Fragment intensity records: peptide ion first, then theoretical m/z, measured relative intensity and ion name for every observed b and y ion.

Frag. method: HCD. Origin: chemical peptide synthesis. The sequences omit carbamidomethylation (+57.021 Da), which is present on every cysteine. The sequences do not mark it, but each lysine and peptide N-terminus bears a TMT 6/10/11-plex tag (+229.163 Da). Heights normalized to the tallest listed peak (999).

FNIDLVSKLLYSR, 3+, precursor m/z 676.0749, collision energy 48
mass 175.119, RelativeIntensity 769, ann y1;
mass 262.151, RelativeIntensity 180, ann y2;
mass 377.239, RelativeIntensity 460, ann b1;
mass 425.214, RelativeIntensity 180, ann y3;
mass 491.282, RelativeIntensity 729, ann b2;
mass 538.298, RelativeIntensity 140, ann y4;
mass 548.340, RelativeIntensity 50, ann y7++;
mass 597.874, RelativeIntensity 40, ann y8++;
mass 604.366, RelativeIntensity 200, ann b3;
mass 651.382, RelativeIntensity 120, ann y5;
mass 654.416, RelativeIntensity 130, ann y9++;
mass 688.421, RelativeIntensity 170, ann b8++;
mass 711.930, RelativeIntensity 20, ann y10++;
mass 719.393, RelativeIntensity 999, ann b4;
mass 744.963, RelativeIntensity 60, ann b9++;
mass 768.472, RelativeIntensity 20, ann y11++;
mass 825.493, RelativeIntensity 20, ann y12++;
mass 832.477, RelativeIntensity 280, ann b5;
mass 926.553, RelativeIntensity 20, ann b12++;
mass 931.545, RelativeIntensity 120, ann b6;
mass 1018.577, RelativeIntensity 60, ann b7;
mass 1095.672, RelativeIntensity 70, ann y7;
mass 1194.741, RelativeIntensity 50, ann y8;
mass 1307.825, RelativeIntensity 30, ann y9;
mass 1422.852, RelativeIntensity 40, ann y10

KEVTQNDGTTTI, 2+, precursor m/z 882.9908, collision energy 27
mass 233.150, RelativeIntensity 60, ann y2;
mass 334.197, RelativeIntensity 40, ann y3;
mass 492.266, RelativeIntensity 10, ann y5;
mass 579.848, RelativeIntensity 70, ann b6++;
mass 587.428, RelativeIntensity 30, ann b1;
mass 607.293, RelativeIntensity 10, ann y6;
mass 637.361, RelativeIntensity 999, ann b7++;
mass 665.872, RelativeIntensity 120, ann b8++;
mass 716.396, RelativeIntensity 480, ann b9++;
mass 721.336, RelativeIntensity 30, ann y7;
mass 766.920, RelativeIntensity 579, ann b10++;
mass 815.539, RelativeIntensity 60, ann b3;
mass 817.443, RelativeIntensity 529, ann b11++;
mass 849.395, RelativeIntensity 20, ann y8;
mass 916.587, RelativeIntensity 30, ann b4;
mass 950.443, RelativeIntensity 10, ann y9;
mass 1044.645, RelativeIntensity 40, ann b5;
mass 1158.688, RelativeIntensity 30, ann b6;
mass 1273.715, RelativeIntensity 30, ann b7;
mass 1330.737, RelativeIntensity 20, ann b8;
mass 1431.784, RelativeIntensity 30, ann b9

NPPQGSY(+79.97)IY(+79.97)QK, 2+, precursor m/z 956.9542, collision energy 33
mass 344.213, RelativeIntensity 999, ann b1;
mass 376.276, RelativeIntensity 150, ann y1;
mass 441.266, RelativeIntensity 90, ann b2;
mass 504.334, RelativeIntensity 50, ann y2;
mass 666.377, RelativeIntensity 80, ann b4;
mass 723.399, RelativeIntensity 30, ann b5;
mass 747.364, RelativeIntensity 50, ann y3;
mass 785.351, RelativeIntensity 639, ann y10++;
mass 810.431, RelativeIntensity 20, ann b6;
mass 860.448, RelativeIntensity 40, ann y4;
mass 1053.460, RelativeIntensity 10, ann b7;
mass 1103.478, RelativeIntensity 20, ann y5;
mass 1166.544, RelativeIntensity 30, ann b8;
mass 1190.510, RelativeIntensity 20, ann y6;
mass 1247.531, RelativeIntensity 60, ann y7;
mass 1537.633, RelativeIntensity 20, ann b10;
mass 1569.695, RelativeIntensity 160, ann y10

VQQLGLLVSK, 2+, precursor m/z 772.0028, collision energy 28
mass 329.239, RelativeIntensity 999, ann b1;
mass 376.276, RelativeIntensity 460, ann y1;
mass 457.297, RelativeIntensity 509, ann b2;
mass 463.308, RelativeIntensity 999, ann y2;
mass 562.376, RelativeIntensity 599, ann y3;
mass 585.356, RelativeIntensity 519, ann b3;
mass 607.887, RelativeIntensity 90, ann y9++;
mass 675.460, RelativeIntensity 490, ann y4;
mass 698.440, RelativeIntensity 789, ann b4;
mass 755.461, RelativeIntensity 240, ann b5;
mass 845.566, RelativeIntensity 869, ann y6;
mass 868.545, RelativeIntensity 410, ann b6;
mass 958.650, RelativeIntensity 300, ann y7;
mass 981.629, RelativeIntensity 380, ann b7;
mass 1080.698, RelativeIntensity 420, ann b8;
mass 1086.708, RelativeIntensity 210, ann y8;
mass 1167.730, RelativeIntensity 120, ann b9;
mass 1214.767, RelativeIntensity 420, ann y9

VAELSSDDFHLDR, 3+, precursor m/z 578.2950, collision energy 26
mass 175.119, RelativeIntensity 370, ann y1;
mass 270.648, RelativeIntensity 549, ann y4++;
mass 290.146, RelativeIntensity 240, ann y2;
mass 329.239, RelativeIntensity 80, ann b1;
mass 344.182, RelativeIntensity 759, ann y5++;
mass 400.276, RelativeIntensity 100, ann b2;
mass 401.696, RelativeIntensity 450, ann y6++;
mass 403.230, RelativeIntensity 609, ann y3;
mass 459.209, RelativeIntensity 200, ann y7++;
mass 502.725, RelativeIntensity 440, ann y8++;
mass 529.318, RelativeIntensity 999, ann b3;
mass 540.289, RelativeIntensity 749, ann y4;
mass 546.241, RelativeIntensity 330, ann y9++;
mass 602.783, RelativeIntensity 120, ann y10++;
mass 642.402, RelativeIntensity 879, ann b4;
mass 665.827, RelativeIntensity 390, ann b10++;
mass 687.357, RelativeIntensity 310, ann y5;
mass 702.823, RelativeIntensity 40, ann y12++;
mass 722.370, RelativeIntensity 140, ann b11++;
mass 729.434, RelativeIntensity 430, ann b5;
mass 779.883, RelativeIntensity 360, ann b12++;
mass 802.384, RelativeIntensity 320, ann y6;
mass 816.466, RelativeIntensity 80, ann b6;
mass 917.411, RelativeIntensity 310, ann y7;
mass 931.493, RelativeIntensity 230, ann b7;
mass 1004.443, RelativeIntensity 390, ann y8;
mass 1046.520, RelativeIntensity 619, ann b8;
mass 1091.475, RelativeIntensity 270, ann y9;
mass 1193.589, RelativeIntensity 260, ann b9;
mass 1204.559, RelativeIntensity 30, ann y10

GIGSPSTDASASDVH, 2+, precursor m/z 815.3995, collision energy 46
mass 156.077, RelativeIntensity 999, ann y1;
mass 255.145, RelativeIntensity 110, ann y2;
mass 287.192, RelativeIntensity 230, ann b1;
mass 370.172, RelativeIntensity 20, ann y3;
mass 400.276, RelativeIntensity 160, ann b2;
mass 401.172, RelativeIntensity 110, ann y8++;
mass 457.297, RelativeIntensity 200, ann b3;
mass 544.329, RelativeIntensity 490, ann b4;
mass 728.414, RelativeIntensity 80, ann b6;
mass 829.462, RelativeIntensity 30, ann b7;
mass 944.489, RelativeIntensity 160, ann b8;
mass 1015.526, RelativeIntensity 20, ann b9;
mass 1102.558, RelativeIntensity 10, ann b10

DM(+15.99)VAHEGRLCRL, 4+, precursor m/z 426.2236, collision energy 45
mass 132.102, RelativeIntensity 20, ann y1;
mass 288.203, RelativeIntensity 20, ann y2;
mass 345.197, RelativeIntensity 999, ann b1;
mass 347.519, RelativeIntensity 90, ann y8+++;
mass 371.198, RelativeIntensity 10, ann y9+++;
mass 387.724, RelativeIntensity 120, ann y6++;
mass 448.234, RelativeIntensity 100, ann y3;
mass 452.245, RelativeIntensity 150, ann y7++;
mass 492.233, RelativeIntensity 260, ann b2;
mass 493.234, RelativeIntensity 60, ann b7++;
mass 520.775, RelativeIntensity 120, ann y8++;
mass 556.293, RelativeIntensity 90, ann y9++;
mass 561.318, RelativeIntensity 60, ann y4;
mass 591.301, RelativeIntensity 60, ann b3;
mass 662.338, RelativeIntensity 20, ann b4

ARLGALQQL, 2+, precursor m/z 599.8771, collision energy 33
mass 260.160, RelativeIntensity 182, ann y2;
mass 406.271, RelativeIntensity 91, ann b6++;
mass 470.301, RelativeIntensity 636, ann b7++;
mass 534.330, RelativeIntensity 999, ann b8++;
mass 939.594, RelativeIntensity 182, ann b7

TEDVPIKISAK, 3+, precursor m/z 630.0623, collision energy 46
mass 331.218, RelativeIntensity 120, ann b1;
mass 376.276, RelativeIntensity 180, ann y1;
mass 447.313, RelativeIntensity 120, ann y2;
mass 460.260, RelativeIntensity 140, ann b2;
mass 502.847, RelativeIntensity 40, ann y5++;
mass 534.345, RelativeIntensity 270, ann y3;
mass 559.389, RelativeIntensity 10, ann y6++;
mass 575.287, RelativeIntensity 999, ann b3;
mass 607.915, RelativeIntensity 110, ann y7++;
mass 621.379, RelativeIntensity 50, ann b7++;
mass 647.429, RelativeIntensity 140, ann y4;
mass 657.450, RelativeIntensity 30, ann y8++;
mass 674.356, RelativeIntensity 200, ann b4;
mass 771.409, RelativeIntensity 60, ann b5;
mass 884.493, RelativeIntensity 40, ann b6;
mass 1004.687, RelativeIntensity 20, ann y5;
mass 1214.824, RelativeIntensity 20, ann y7

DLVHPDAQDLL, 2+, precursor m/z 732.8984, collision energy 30
mass 245.186, RelativeIntensity 10, ann y2;
mass 345.197, RelativeIntensity 30, ann b1;
mass 453.748, RelativeIntensity 140, ann b6++;
mass 458.281, RelativeIntensity 40, ann b2;
mass 488.271, RelativeIntensity 10, ann y4;
mass 489.266, RelativeIntensity 130, ann b7++;
mass 553.296, RelativeIntensity 180, ann b8++;
mass 557.350, RelativeIntensity 180, ann b3;
mass 610.809, RelativeIntensity 999, ann b9++;
mass 667.351, RelativeIntensity 330, ann b10++;
mass 694.409, RelativeIntensity 360, ann b4;
mass 771.388, RelativeIntensity 110, ann y7;
mass 906.488, RelativeIntensity 20, ann b6;
mass 908.447, RelativeIntensity 20, ann y8;
mass 977.525, RelativeIntensity 20, ann b7

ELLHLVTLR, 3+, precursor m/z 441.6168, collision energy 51
mass 175.119, RelativeIntensity 250, ann y1;
mass 288.203, RelativeIntensity 34, ann y2;
mass 359.213, RelativeIntensity 999, ann b1;
mass 389.251, RelativeIntensity 45, ann y3;
mass 472.297, RelativeIntensity 500, ann b2;
mass 488.319, RelativeIntensity 79, ann y4;
mass 585.381, RelativeIntensity 148, ann b3;
mass 601.403, RelativeIntensity 45, ann y5

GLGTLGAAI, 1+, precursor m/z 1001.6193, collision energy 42
mass 132.102, RelativeIntensity 20, ann y1;
mass 203.139, RelativeIntensity 40, ann y2;
mass 287.192, RelativeIntensity 999, ann b1;
mass 400.276, RelativeIntensity 500, ann b2;
mass 457.297, RelativeIntensity 789, ann b3;
mass 558.345, RelativeIntensity 679, ann b4;
mass 671.429, RelativeIntensity 190, ann b5;
mass 728.450, RelativeIntensity 340, ann b6;
mass 799.488, RelativeIntensity 90, ann b7;
mass 870.525, RelativeIntensity 20, ann b8